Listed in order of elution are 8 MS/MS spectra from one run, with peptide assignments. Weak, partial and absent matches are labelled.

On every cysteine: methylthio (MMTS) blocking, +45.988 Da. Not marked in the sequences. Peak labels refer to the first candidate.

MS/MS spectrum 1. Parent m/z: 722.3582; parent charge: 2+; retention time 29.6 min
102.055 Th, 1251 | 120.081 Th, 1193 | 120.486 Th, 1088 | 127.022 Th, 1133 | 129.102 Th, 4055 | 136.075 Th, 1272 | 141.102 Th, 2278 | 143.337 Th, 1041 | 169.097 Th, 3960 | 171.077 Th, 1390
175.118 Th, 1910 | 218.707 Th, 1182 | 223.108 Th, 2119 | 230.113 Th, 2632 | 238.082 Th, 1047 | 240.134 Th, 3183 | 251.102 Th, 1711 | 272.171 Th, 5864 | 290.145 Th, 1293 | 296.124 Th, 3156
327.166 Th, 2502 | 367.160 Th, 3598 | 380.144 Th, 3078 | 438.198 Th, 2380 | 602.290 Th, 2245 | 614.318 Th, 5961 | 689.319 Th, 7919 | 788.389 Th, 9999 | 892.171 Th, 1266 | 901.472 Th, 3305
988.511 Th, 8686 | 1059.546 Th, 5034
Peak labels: 175.118 -> y1 | 272.171 -> y2 | 602.290 -> y5 | 689.319 -> y6 | 788.389 -> y7 | 901.472 -> y8 | 988.511 -> y9 | 1059.546 -> y10 | 614.318 -> y12++ | 296.124 -> b3-H2O | 367.160 -> b4-H2O | 438.198 -> b5-H2O | 102.055 -> a1 | 141.102 -> int PA-CO | 169.097 -> int PA | 230.113 -> int AAS | 240.134 -> int PAA | 327.166 -> int SPAA
Candidate: ESPAASIVSNSEPR [near certain]

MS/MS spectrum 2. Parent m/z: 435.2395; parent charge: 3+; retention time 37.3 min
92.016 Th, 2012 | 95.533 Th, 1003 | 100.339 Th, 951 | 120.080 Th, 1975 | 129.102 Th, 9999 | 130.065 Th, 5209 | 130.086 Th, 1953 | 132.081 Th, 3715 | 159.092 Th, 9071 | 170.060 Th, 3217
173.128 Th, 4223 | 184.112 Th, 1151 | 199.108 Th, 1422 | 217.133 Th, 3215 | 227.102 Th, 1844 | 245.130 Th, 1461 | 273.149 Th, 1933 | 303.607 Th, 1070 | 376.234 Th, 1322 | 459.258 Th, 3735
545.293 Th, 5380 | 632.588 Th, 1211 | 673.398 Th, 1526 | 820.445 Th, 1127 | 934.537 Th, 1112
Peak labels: 545.293 -> y5 | 273.149 -> y5++ | 820.445 -> y7 | 459.258 -> y8++ | 129.102 -> y1-H2O | 130.086 -> y1-NH3 | 120.080 -> immonium F | 159.092 -> immonium W
Candidate: WTVPFKPEATK [very likely]

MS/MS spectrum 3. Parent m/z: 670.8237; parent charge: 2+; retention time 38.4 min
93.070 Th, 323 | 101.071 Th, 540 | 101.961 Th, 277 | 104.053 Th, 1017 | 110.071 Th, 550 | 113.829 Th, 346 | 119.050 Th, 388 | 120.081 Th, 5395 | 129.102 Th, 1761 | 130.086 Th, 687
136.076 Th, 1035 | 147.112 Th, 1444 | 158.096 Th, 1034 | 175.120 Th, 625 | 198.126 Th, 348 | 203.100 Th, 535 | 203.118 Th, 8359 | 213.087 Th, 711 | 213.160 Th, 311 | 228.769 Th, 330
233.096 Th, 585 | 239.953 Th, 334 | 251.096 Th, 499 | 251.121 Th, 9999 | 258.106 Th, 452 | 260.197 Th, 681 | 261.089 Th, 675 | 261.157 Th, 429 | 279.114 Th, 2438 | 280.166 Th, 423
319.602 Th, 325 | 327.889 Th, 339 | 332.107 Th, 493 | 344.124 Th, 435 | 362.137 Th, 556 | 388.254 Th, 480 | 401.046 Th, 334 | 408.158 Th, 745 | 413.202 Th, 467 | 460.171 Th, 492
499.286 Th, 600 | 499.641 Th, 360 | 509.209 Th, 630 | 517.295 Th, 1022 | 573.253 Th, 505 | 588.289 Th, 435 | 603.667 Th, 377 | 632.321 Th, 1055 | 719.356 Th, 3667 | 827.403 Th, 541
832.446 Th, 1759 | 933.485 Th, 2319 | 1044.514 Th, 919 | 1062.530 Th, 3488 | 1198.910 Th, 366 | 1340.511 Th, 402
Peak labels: 147.112 -> y1 | 260.197 -> y2 | 388.254 -> y3 | 517.295 -> y4 | 632.321 -> y5 | 719.356 -> y6 | 832.446 -> y7 | 933.485 -> y8 | 1062.530 -> y9 | 279.114 -> b2 | 408.158 -> b3 | 509.209 -> b4 | 129.102 -> y1-H2O | 130.086 -> y1-NH3 | 499.286 -> y4-H2O | 1044.514 -> y9-H2O | 588.289 -> y10-H2O++ | 251.121 -> a2 | 233.096 -> int ME-CO | 258.106 -> int EQ | 261.089 -> int ME | 332.107 -> int SDE | 344.124 -> int MET-H2O | 362.137 -> int MET | 101.071 -> immonium Q | 104.053 -> immonium M | 120.081 -> immonium F
Candidate: FMETLSDEQIK [near certain]

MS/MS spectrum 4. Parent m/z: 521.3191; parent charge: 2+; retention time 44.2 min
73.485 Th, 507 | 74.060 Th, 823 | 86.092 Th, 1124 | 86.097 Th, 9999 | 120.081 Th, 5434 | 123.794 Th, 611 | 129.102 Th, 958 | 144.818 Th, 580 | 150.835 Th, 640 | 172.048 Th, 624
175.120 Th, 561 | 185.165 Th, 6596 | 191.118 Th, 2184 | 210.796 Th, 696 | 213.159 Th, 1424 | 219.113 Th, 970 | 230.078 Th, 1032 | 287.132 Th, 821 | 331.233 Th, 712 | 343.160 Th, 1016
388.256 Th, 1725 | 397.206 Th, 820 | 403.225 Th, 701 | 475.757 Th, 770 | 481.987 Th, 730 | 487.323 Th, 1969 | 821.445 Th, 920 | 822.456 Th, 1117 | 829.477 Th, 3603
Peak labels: 331.233 -> y3 | 388.256 -> y4 | 487.323 -> y5 | 829.477 -> y8 | 213.159 -> b2 | 129.102 -> y1-H2O | 185.165 -> a2 | 230.078 -> int DN | 343.160 -> int DNI | 86.097 -> immonium L/I
Candidate: LVDNIVGALK [very likely]

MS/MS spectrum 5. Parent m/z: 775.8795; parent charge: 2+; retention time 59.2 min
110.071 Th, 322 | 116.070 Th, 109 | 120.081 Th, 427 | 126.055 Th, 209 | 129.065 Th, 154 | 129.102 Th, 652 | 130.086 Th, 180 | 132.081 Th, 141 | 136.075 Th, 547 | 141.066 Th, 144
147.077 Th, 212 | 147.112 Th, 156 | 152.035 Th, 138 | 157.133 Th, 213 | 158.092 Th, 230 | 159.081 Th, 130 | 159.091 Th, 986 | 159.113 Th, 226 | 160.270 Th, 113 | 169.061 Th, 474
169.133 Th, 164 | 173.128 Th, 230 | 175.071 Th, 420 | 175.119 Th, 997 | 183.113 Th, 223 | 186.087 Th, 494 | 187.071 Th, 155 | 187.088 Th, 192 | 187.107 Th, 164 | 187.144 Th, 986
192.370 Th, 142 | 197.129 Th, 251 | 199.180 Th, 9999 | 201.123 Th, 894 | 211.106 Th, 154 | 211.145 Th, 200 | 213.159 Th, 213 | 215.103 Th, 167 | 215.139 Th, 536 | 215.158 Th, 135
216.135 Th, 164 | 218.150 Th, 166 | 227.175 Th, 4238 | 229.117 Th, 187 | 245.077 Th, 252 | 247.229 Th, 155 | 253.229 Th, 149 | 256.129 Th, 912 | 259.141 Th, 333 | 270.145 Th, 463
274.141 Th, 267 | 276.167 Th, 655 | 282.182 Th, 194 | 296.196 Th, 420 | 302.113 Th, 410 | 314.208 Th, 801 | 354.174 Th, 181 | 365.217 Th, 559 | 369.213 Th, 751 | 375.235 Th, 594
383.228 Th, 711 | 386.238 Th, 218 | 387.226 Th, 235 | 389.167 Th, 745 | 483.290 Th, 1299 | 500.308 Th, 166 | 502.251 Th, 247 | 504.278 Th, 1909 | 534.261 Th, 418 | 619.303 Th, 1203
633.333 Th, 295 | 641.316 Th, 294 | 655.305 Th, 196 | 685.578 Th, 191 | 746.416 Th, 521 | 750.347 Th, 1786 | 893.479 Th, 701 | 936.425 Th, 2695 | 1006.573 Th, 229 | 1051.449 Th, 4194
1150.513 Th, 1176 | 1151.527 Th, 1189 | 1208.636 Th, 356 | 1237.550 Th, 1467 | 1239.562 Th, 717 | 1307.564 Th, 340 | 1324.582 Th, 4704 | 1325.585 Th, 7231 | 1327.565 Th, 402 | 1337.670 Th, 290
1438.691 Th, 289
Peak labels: 175.119 -> y1 | 276.167 -> y2 | 375.235 -> y3 | 504.278 -> y4 | 619.303 -> y5 | 750.347 -> y6 | 936.425 -> y7 | 1051.449 -> y8 | 1150.513 -> y9 | 1237.550 -> y10 | 1324.582 -> y11 | 227.175 -> b2 | 314.208 -> b3 | 500.308 -> b5 | 158.092 -> y1-NH3 | 259.141 -> y2-NH3 | 1307.564 -> y11-NH3 | 296.196 -> b3-H2O | 383.228 -> b4-H2O | 199.180 -> a2 | 147.077 -> int SS-CO | 159.113 -> int SV-CO | 173.128 -> int IS-CO | 175.071 -> int SS | 183.113 -> int IS-H2O | 187.107 -> int SV | 201.123 -> int IS | 211.106 -> int EV-H2O | 215.103 -> int VD | 229.117 -> int EV | 245.077 -> int DE | 256.129 -> int SSV-H2O | 274.141 -> int SSV | 302.113 -> int DW | 387.226 -> int ISSV | 389.167 -> int SSVD | 159.091 -> immonium W | 1151.527 -> y9 isotope | 1325.585 -> y11 isotope
Candidate: IISSVDWMDEVTR [likely]; or ILSSVDWMDEVTR [long shot]
The I/L forms fit the peaks equally well.

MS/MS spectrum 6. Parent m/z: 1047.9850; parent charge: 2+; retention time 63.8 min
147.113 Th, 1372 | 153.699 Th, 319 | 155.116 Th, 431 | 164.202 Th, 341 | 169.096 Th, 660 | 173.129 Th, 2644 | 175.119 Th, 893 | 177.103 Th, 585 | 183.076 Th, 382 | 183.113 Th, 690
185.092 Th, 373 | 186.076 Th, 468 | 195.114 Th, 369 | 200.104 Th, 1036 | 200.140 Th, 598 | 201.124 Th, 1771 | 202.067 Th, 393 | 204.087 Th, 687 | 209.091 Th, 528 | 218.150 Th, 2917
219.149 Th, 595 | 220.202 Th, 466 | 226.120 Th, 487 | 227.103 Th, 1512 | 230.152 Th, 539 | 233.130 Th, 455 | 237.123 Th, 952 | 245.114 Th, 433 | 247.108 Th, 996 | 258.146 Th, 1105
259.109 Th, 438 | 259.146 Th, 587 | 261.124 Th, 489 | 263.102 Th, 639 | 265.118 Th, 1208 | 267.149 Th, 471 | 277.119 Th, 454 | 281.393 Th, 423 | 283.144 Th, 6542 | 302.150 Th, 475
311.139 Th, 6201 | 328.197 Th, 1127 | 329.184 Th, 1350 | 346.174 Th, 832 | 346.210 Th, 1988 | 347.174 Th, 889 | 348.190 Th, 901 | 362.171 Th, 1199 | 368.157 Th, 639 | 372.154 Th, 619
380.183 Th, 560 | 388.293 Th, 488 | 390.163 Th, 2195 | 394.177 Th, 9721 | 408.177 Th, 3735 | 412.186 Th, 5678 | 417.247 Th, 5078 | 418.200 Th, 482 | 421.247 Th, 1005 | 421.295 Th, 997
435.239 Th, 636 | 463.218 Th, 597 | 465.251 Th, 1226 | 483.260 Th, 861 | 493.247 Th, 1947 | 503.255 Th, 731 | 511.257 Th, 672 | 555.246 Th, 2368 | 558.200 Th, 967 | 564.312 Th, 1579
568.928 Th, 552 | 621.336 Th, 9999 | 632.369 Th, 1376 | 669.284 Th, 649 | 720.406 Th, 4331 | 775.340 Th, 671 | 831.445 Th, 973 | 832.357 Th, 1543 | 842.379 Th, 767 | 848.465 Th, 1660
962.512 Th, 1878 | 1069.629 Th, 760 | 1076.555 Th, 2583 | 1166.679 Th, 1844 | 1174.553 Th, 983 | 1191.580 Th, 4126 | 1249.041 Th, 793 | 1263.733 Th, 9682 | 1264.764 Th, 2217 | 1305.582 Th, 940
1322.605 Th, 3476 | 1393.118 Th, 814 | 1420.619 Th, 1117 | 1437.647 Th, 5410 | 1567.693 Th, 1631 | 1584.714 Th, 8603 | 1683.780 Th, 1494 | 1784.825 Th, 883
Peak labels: 147.113 -> y1 | 218.150 -> y2 | 346.210 -> y3 | 417.247 -> y4 | 564.312 -> y5 | 621.336 -> y6 | 720.406 -> y7 | 848.465 -> y8 | 962.512 -> y9 | 1076.555 -> y10 | 1191.580 -> y11 | 1322.605 -> y12 | 1437.647 -> y13 | 1584.714 -> y14 | 1683.780 -> y15 | 1784.825 -> y16 | 311.139 -> b2 | 412.186 -> b3 | 511.257 -> b4 | 200.140 -> y2-H2O | 201.124 -> y2-NH3 | 328.197 -> y3-H2O | 329.184 -> y3-NH3 | 831.445 -> y8-NH3 | 1174.553 -> y11-NH3 | 1305.582 -> y12-NH3 | 1420.619 -> y13-NH3 | 1567.693 -> y14-NH3 | 394.177 -> b3-H2O | 493.247 -> b4-H2O | 283.144 -> a2 | 483.260 -> a4 | 200.104 -> int AQ | 237.123 -> int YT-CO | 247.108 -> int YT-H2O | 263.102 -> int FD | 265.118 -> int YT | 347.174 -> int FAQ | 348.190 -> int TVF | 362.171 -> int VFD | 463.218 -> int TVFD
Candidate: FYTVFDMDNNQVGFAQAK [near certain]

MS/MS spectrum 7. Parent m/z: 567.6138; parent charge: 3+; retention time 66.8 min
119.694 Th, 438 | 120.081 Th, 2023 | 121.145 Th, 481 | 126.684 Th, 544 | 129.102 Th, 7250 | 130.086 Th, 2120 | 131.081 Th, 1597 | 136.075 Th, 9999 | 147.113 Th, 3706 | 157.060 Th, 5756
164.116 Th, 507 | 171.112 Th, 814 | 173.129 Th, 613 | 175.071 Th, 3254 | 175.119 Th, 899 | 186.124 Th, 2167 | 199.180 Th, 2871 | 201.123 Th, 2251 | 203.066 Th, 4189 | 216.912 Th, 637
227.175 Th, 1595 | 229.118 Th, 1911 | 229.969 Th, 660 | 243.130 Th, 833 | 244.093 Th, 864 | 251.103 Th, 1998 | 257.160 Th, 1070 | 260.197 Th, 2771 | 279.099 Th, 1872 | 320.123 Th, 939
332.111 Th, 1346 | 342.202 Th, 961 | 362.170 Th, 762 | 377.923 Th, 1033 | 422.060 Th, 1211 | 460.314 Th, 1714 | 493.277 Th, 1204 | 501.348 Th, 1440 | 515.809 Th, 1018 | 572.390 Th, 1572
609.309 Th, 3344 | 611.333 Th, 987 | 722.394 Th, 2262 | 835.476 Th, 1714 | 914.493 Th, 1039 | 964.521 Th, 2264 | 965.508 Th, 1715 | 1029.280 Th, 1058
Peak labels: 147.113 -> y1 | 260.197 -> y2 | 460.314 -> y4 | 609.309 -> y5 | 722.394 -> y6 | 835.476 -> y7 | 964.521 -> y8 | 203.066 -> b2 | 129.102 -> y1-H2O | 130.086 -> y1-NH3 | 175.071 -> a2 | 173.129 -> int TV-CO | 186.124 -> int GK | 199.180 -> int LL-CO | 201.123 -> int TV | 227.175 -> int LL | 244.093 -> int DAG | 251.103 -> int DY-CO | 257.160 -> int AGK | 279.099 -> int DY | 136.075 -> immonium Y
Candidate: SDYDAGKELLCTVLK [near certain]

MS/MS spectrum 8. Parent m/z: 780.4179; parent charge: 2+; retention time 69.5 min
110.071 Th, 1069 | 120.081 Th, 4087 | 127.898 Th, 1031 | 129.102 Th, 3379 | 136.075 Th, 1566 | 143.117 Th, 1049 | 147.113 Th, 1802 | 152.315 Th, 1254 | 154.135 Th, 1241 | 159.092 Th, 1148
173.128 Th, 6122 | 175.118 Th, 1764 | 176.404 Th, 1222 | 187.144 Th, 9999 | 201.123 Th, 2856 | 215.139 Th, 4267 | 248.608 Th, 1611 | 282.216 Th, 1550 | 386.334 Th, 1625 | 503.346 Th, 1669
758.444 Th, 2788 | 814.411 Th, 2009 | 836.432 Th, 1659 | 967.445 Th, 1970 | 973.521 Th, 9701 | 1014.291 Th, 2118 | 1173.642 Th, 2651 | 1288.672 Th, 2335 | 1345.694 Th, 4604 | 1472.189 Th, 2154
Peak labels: 175.118 -> y1 | 758.444 -> y6 | 973.521 -> y8 | 1173.642 -> y10 | 1288.672 -> y11 | 1345.694 -> y12 | 215.139 -> b2 | 187.144 -> a2 | 173.128 -> int SI-CO | 201.123 -> int SI
Candidate: TLGDSISQVEELIR [very likely]

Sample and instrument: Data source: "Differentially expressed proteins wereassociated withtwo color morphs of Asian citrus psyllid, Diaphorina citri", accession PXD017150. Sample species: Diaphorina citri. Whole psyllids cryoground, TCA/acetone precipitation, urea/TEAB resuspension, DTT reduction, MMTS alkylation, trypsin digestion, MCX SPE cleanup; LC-MS/MS on a Q Exactive. For digestion, trypsin was used. Mass spectrometer: Q Exactive.